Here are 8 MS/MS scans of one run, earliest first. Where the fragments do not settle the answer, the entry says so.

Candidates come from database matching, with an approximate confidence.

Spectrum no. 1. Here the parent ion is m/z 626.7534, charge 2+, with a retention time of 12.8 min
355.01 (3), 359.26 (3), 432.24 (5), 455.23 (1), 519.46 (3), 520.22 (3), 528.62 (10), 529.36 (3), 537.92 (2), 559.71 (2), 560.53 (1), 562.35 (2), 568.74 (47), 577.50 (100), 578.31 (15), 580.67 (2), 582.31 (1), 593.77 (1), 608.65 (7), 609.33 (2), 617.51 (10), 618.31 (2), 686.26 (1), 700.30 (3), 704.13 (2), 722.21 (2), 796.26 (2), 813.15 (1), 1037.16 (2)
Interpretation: KSGS(+79.97)ISSS(+79.97)PSR (40%) or KS(+79.97)GSISSS(+79.97)PSR (20%) or KSGS(+79.97)ISS(+79.97)SPSR (10%) or KSGS(+79.97)IS(+79.97)SSPSR (5%) or anything else (25%)
The site of the modification is ambiguous.
Neutral mass: 1251.492 Da
Assignments for the leading candidate:
355.01 3 ?
359.26 3 y3
432.24 5 ?
455.23 1 b5-H3PO4
519.46 3 y9++
520.22 3 ?
528.62 10 ?
529.36 3 ?
537.92 2 ?
559.71 2 ?
560.53 1 ?
562.35 2 ?
568.74 47 ?
577.50 100 precursor-H3PO4++
578.31 15 ?
580.67 2 ?
582.31 1 ?
593.77 1 ?
608.65 7 ?
609.33 2 ?
617.51 10 precursor-H2O++
618.31 2 ?
686.26 1 ?
700.30 3 y6
704.13 2 ?
722.21 2 ?
796.26 2 b8-H3PO4
813.15 1 ?
1037.16 2 ?

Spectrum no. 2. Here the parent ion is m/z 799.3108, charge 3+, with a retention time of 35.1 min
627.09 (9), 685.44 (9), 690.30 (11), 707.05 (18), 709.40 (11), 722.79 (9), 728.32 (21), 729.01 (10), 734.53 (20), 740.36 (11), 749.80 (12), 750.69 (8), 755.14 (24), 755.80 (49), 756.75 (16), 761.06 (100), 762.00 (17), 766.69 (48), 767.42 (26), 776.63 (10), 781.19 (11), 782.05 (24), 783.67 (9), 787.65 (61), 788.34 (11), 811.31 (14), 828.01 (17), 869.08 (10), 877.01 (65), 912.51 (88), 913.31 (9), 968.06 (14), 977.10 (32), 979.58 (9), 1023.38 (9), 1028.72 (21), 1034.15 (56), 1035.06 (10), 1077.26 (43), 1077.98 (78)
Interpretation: GGQSNEALELEEKES(+79.97)S(+79.97)DEER (90%)
Mods: phosphorylation on S15 and phosphorylation on S16; Error: +0.2 ppm; Taxon: Mus musculus; Neutral mass: 2394.911 Da
Assignments:
627.09 9 ?
685.44 9 ?
690.30 11 ?
707.05 18 ?
709.40 11 ?
722.79 9 ?
728.32 21 ?
729.01 10 ?
734.53 20 ?
740.36 11 b8-NH3
749.80 12 ?
750.69 8 ?
755.14 24 ?
755.80 49 y11++
756.75 16 ?
761.06 100 ?
762.00 17 ?
766.69 48 precursor-H3PO4+++
767.42 26 ?
776.63 10 ?
781.19 11 ?
782.05 24 ?
783.67 9 ?
787.65 61 ?
788.34 11 ?
811.31 14 ?
828.01 17 y13-H3PO4++
869.08 10 ?
877.01 65 y13++
912.51 88 y14++
913.31 9 ?
968.06 14 ?
977.10 32 y15++
979.58 9 ?
1023.38 9 ?
1028.72 21 ?
1034.15 56 y16++
1035.06 10 ?
1077.26 43 y17++
1077.98 78 ?

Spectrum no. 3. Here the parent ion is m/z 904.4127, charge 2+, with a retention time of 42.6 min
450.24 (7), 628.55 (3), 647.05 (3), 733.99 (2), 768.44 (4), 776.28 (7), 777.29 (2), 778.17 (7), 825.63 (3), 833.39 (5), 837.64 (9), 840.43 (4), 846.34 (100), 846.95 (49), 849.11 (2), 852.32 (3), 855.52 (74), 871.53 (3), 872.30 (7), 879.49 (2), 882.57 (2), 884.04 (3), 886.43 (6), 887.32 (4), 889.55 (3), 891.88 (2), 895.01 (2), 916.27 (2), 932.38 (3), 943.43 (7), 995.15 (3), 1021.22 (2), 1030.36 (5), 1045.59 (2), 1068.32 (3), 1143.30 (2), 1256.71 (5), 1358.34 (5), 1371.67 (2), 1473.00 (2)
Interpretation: AAMYDIISS(+79.97)PTKDSTK (90%)
Mods: phosphorylation on S9; Error: -0.1 ppm; Taxon: Mus musculus; Neutral mass: 1806.811 Da
Assignments:
450.24 7 y4
628.55 3 ?
647.05 3 ?
733.99 2 ?
768.44 4 ?
776.28 7 y7
777.29 2 y7 13C
778.17 7 b7
825.63 3 ?
833.39 5 y14++
837.64 9 ?
840.43 4 ?
846.34 100 ?
846.95 49 ?
849.11 2 ?
852.32 3 ?
855.52 74 precursor-H3PO4++
871.53 3 ?
872.30 7 ?
879.49 2 ?
882.57 2 ?
884.04 3 ?
886.43 6 ?
887.32 4 ?
889.55 3 ?
891.88 2 ?
895.01 2 ?
916.27 2 ?
932.38 3 y9-H3PO4
943.43 7 y8
995.15 3 ?
1021.22 2 ?
1030.36 5 y9
1045.59 2 y10-H3PO4
1068.32 3 ?
1143.30 2 ?
1256.71 5 y11
1358.34 5 b12
1371.67 2 y12
1473.00 2 ?

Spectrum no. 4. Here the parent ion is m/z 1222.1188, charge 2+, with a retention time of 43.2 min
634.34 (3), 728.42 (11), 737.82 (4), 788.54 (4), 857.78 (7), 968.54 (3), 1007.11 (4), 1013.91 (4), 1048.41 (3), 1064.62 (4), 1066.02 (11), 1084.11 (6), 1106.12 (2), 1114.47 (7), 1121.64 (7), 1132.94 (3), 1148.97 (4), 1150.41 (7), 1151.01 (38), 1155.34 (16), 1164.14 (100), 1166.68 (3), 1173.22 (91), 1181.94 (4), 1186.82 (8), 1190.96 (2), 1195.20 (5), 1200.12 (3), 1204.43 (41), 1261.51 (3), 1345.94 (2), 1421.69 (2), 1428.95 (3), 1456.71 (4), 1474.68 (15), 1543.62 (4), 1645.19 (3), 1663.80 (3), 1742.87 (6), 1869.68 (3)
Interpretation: LTTTGQVTS(+79.97)PVKGASFITSTNPR (85%) or anything else (15%)
Mods: phosphorylation on S9; Error: +3.1 ppm; Taxon: Mus musculus; Neutral mass: 2442.223 Da
Assignments:
634.34 3 ?
728.42 11 ?
737.82 4 y14++
788.54 4 y7
857.78 7 ?
968.54 3 b10-H3PO4
1007.11 4 ?
1013.91 4 y19++
1048.41 3 b10-H2O
1064.62 4 y20++
1066.02 11 y21-H3PO4++
1084.11 6 ?
1106.12 2 y21-H2O++
1114.47 7 ?
1121.64 7 ?
1132.94 3 ?
1148.97 4 ?
1150.41 7 y11
1151.01 38 ?
1155.34 16 ?
1164.14 100 ?
1166.68 3 ?
1173.22 91 precursor-H3PO4++
1181.94 4 ?
1186.82 8 ?
1190.96 2 ?
1195.20 5 ?
1200.12 3 ?
1204.43 41 ?
1261.51 3 y12-NH3
1345.94 2 ?
1421.69 2 b14
1428.95 3 ?
1456.71 4 y14-H2O
1474.68 15 y14
1543.62 4 y15-H3PO4
1645.19 3 ?
1663.80 3 ?
1742.87 6 y16
1869.68 3 ?

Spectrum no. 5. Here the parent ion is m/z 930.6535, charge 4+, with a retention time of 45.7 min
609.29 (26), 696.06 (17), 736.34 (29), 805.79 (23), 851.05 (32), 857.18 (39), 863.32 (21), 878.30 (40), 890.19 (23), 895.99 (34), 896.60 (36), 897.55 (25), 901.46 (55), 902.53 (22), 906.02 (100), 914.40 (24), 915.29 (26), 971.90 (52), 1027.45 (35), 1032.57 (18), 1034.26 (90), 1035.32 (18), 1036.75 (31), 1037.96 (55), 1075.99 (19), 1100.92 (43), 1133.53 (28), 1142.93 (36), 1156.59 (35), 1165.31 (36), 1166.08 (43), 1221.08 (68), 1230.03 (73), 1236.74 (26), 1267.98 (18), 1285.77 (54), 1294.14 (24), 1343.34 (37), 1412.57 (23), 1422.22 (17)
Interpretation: YMAENPTAGVVQEEEEDNLEY(+79.97)DSDGNPIAPSKK (65%) or YMAENPTAGVVQEEEEDNLEYDS(+79.97)DGNPIAPSKK (10%) or YMAENPTAGVVQEEEEDNLEYDSDGNPIAPS(+79.97)KK (10%)
The site of the modification is ambiguous.
Taxon: Mus musculus; Neutral mass: 3718.585 Da
Assignments for the leading candidate:
609.29 26 b5
696.06 17 b13++
736.34 29 y13++
805.79 23 ?
851.05 32 ?
857.18 39 ?
863.32 21 y22+++
878.30 40 b8
890.19 23 ?
895.99 34 ?
896.60 36 ?
897.55 25 ?
901.46 55 ?
902.53 22 ?
906.02 100 ?
914.40 24 y16++
915.29 26 ?
971.90 52 y17++ or y26+++
1027.45 35 ?
1032.57 18 ?
1034.26 90 b10
1035.32 18 b10 13C
1036.75 31 y18++
1037.96 55 y28+++
1075.99 19 y29+++
1100.92 43 y19++
1133.53 28 b11
1142.93 36 ?
1156.59 35 ?
1165.31 36 y20++
1166.08 43 ?
1221.08 68 ?
1230.03 73 y21++
1236.74 26 ?
1267.98 18 ?
1285.77 54 ?
1294.14 24 y22++
1343.34 37 y23++
1412.57 23 y25-H2O++
1422.22 17 ?

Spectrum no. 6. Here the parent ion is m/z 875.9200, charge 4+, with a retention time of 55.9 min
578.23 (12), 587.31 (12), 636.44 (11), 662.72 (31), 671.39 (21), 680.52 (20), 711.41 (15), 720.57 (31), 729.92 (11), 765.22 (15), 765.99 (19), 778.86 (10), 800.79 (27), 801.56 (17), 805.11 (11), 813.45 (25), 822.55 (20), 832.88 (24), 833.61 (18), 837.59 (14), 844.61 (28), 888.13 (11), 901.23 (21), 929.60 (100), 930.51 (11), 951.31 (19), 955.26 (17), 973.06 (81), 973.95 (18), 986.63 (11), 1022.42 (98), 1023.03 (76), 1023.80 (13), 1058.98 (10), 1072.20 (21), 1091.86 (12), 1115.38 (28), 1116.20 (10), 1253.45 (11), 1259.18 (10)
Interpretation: EVS(+79.97)SRPST(+79.97)PGLSVVSGISATSEDIPNKIEDLR (20%) or EVSS(+79.97)RPST(+79.97)PGLSVVSGISATSEDIPNKIEDLR (20%) or EVSSRPS(+79.97)T(+79.97)PGLSVVSGISATSEDIPNKIEDLR (20%) or EVS(+79.97)SRPS(+79.97)TPGLSVVSGISATSEDIPNKIEDLR (10%) or anything else (30%)
The site of the modification is ambiguous.
Neutral mass: 3499.651 Da
Assignments for the leading candidate:
578.23 12 ?
587.31 12 b11-H3PO4++
636.44 11 b11++
662.72 31 ?
671.39 21 ?
680.52 20 b13-H3PO4++
711.41 15 ?
720.57 31 ?
729.92 11 ?
765.22 15 ?
765.99 19 ?
778.86 10 b14++
800.79 27 ?
801.56 17 ?
805.11 11 ?
813.45 25 ?
822.55 20 b15++
832.88 24 ?
833.61 18 ?
837.59 14 ?
844.61 28 y15++
888.13 11 ?
901.23 21 y16++
929.60 100 y17++
930.51 11 ?
951.31 19 b18++
955.26 17 ?
973.06 81 y18++
973.95 18 ?
986.63 11 b19++
1022.42 98 y19++
1023.03 76 ?
1023.80 13 ?
1058.98 10 ?
1072.20 21 ?
1091.86 12 ?
1115.38 28 ?
1116.20 10 ?
1253.45 11 b11-H2O
1259.18 10 b24++

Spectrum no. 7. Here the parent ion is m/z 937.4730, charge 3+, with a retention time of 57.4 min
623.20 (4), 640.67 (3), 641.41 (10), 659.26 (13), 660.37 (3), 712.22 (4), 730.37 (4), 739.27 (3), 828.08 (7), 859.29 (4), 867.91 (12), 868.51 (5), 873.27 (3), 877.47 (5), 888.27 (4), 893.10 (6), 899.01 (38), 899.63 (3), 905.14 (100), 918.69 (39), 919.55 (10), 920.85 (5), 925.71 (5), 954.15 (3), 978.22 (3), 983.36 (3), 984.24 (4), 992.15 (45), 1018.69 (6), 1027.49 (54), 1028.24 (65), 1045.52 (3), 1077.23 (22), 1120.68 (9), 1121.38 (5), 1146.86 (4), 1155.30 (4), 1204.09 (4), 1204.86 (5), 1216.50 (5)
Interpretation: SSGTAS(+79.97)SVAFTPLQGLEIVNPQAAEKK (35%) or SS(+79.97)GTASSVAFTPLQGLEIVNPQAAEKK (20%) or SSGT(+79.97)ASSVAFTPLQGLEIVNPQAAEKK (15%) or S(+79.97)SGTASSVAFTPLQGLEIVNPQAAEKK (15%) or anything else (15%)
The site of the modification is ambiguous.
Taxon: Mus musculus; Neutral mass: 2809.397 Da
Assignments for the leading candidate:
623.20 4 ?
640.67 3 ?
641.41 10 ?
659.26 13 b8-H3PO4 or b14-H3PO4++
660.37 3 ?
712.22 4 ?
730.37 4 b9-H3PO4
739.27 3 b8-H2O
828.08 7 ?
859.29 4 ?
867.91 12 y16++
868.51 5 ?
873.27 3 ?
877.47 5 b10-H3PO4
888.27 4 ?
893.10 6 ?
899.01 38 ?
899.63 3 ?
905.14 100 precursor-H3PO4+++
918.69 39 y17++
919.55 10 ?
920.85 5 ?
925.71 5 ?
954.15 3 ?
978.22 3 ?
983.36 3 ?
984.24 4 ?
992.15 45 y18++
1018.69 6 ?
1027.49 54 y19++
1028.24 65 ?
1045.52 3 ?
1077.23 22 y20++
1120.68 9 y21++
1121.38 5 ?
1146.86 4 ?
1155.30 4 ?
1204.09 4 ?
1204.86 5 ?
1216.50 5 ?

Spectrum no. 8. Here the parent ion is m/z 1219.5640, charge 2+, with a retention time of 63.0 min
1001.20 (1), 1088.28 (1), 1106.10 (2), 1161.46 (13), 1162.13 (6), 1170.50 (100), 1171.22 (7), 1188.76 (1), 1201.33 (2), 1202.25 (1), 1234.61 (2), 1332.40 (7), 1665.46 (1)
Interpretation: AGTLSITEFADMLSGNAGGFRS(+79.97)R (30%) or AGTLSITEFADMLS(+79.97)GNAGGFRSR (25%) or anything else (45%)
The site of the modification is ambiguous.
Neutral mass: 2437.113 Da
Assignments for the leading candidate:
1001.20 1 y9
1088.28 1 ?
1106.10 2 ?
1161.46 13 ?
1162.13 6 ?
1170.50 100 precursor-H3PO4++
1171.22 7 ?
1188.76 1 ?
1201.33 2 ?
1202.25 1 ?
1234.61 2 ?
1332.40 7 ?
1665.46 1 ?

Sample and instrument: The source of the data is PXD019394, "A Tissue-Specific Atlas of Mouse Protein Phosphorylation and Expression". Source organism: Mus musculus. Sample conditions: run type: fraction series; material: testis; extract: phosphopeptides, SCX-IMAC enrichment; fraction: 7. The enzyme used for digestion was trypsin. Instrument: LTQ Orbitrap, CID. The fragment scans are low resolution (about ±0.5 m/z).